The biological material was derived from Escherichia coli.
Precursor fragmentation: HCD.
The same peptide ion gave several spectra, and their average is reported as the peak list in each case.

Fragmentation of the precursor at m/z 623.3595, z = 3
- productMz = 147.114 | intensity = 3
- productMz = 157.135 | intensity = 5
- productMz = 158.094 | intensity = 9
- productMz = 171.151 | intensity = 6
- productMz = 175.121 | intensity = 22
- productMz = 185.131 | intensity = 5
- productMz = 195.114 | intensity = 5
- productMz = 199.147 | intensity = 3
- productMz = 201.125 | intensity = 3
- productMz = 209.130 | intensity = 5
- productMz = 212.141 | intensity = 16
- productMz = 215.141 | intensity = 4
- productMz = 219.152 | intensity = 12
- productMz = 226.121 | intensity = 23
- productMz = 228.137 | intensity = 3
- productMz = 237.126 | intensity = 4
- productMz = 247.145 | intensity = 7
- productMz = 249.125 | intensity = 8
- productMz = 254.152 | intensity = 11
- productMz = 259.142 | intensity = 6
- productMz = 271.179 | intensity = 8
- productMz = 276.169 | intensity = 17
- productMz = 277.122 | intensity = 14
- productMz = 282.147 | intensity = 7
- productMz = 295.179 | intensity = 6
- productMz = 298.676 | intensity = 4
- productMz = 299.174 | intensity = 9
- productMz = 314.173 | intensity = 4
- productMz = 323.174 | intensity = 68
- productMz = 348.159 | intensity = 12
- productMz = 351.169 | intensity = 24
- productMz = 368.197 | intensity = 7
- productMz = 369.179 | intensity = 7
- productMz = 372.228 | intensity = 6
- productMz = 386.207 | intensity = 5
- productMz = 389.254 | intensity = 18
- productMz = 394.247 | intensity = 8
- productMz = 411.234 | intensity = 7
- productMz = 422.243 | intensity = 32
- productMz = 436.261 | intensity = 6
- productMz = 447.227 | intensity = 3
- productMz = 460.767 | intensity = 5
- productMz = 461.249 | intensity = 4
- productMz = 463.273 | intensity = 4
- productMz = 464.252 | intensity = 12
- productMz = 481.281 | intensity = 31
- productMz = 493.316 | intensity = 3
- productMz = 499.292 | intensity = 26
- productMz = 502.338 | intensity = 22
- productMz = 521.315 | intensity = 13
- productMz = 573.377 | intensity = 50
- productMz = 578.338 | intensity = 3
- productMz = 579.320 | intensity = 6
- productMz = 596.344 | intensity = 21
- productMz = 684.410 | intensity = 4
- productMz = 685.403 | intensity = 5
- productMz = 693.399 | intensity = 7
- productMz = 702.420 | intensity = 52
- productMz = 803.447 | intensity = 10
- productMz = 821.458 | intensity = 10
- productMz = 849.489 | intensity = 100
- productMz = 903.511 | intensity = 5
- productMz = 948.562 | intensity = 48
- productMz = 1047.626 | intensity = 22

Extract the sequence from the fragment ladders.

The precursor has m/z 623.3595 and charge 3+, which gives a neutral mass of 1867.057 Da.

The y ladder begins at 19.018 (water plus a proton) and is read from the C-terminus:
y1 175.121: +156.103 = R
y2 276.169: +101.048 = T
y3 389.254: +113.085 = L/I
y4 502.338: +113.084 = L/I
y5 573.377: +71.039 = A
y6 702.420: +129.043 = E
y7 849.489: +147.069 = F
y8 948.562: +99.073 = V
y9 1047.626: +99.064 = V
What remains between the final y ion and the whole peptide (MH+)? 820.44 = a gap that this step does not resolve

b ladder (N-terminus first), start = proton (1.007):
b(n) 299.174: +298.167 = a gap that this step does not resolve
b(n) 386.207: +87.033 = S
b(n) 499.292: +113.085 = L/I
b(n) 596.344: +97.052 = P
b(n) 693.399: +97.055 = P
b(n) 821.458: +128.059 = Q

Together the steps give <298.167>SLPPQVVFEALLTR, with each open stretch written as its mass. Each L may be isoleucine.

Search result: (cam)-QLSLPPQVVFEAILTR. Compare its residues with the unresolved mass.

Gap 298.167 -> (cam)-QL (298.164)
The whole peptide comes to 1867.057 Da, against 1867.057 measured.

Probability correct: 99%
What each peak is:
157.135,AI-CO internal
158.094,a1
171.151,VV-CO internal
175.121,y1
185.131,AI internal
195.114,PP internal
199.147,VV internal
201.125,LS internal
215.141,LT internal
219.152,VF-CO internal
226.121,PQ internal
228.137,QV internal
247.145,VF internal
249.125,FE-CO internal
259.142,y2-NH3
271.179,a2
276.169,y2
277.122,FE internal
282.147,b2-NH3
299.174,b2
314.173,EAI internal
323.174,PPQ internal
348.159,FEA internal
368.197,b3-H2O
369.179,b3-NH3
372.228,y3-NH3
386.207,b3
389.254,y3
422.243,PPQV internal
436.261,LPPQ internal
447.227,VFEA internal
461.249,FEAI internal
481.281,b4-H2O
499.292,b4
502.338,y4
521.315,PPQVV internal
573.377,y5
578.338,b5-H2O
579.320,b5-NH3
596.344,b5
684.410,y6-H2O
685.403,y12++
693.399,b6
702.420,y6
803.447,b7-H2O
821.458,b7
849.489,y7
948.562,y8
1047.626,y9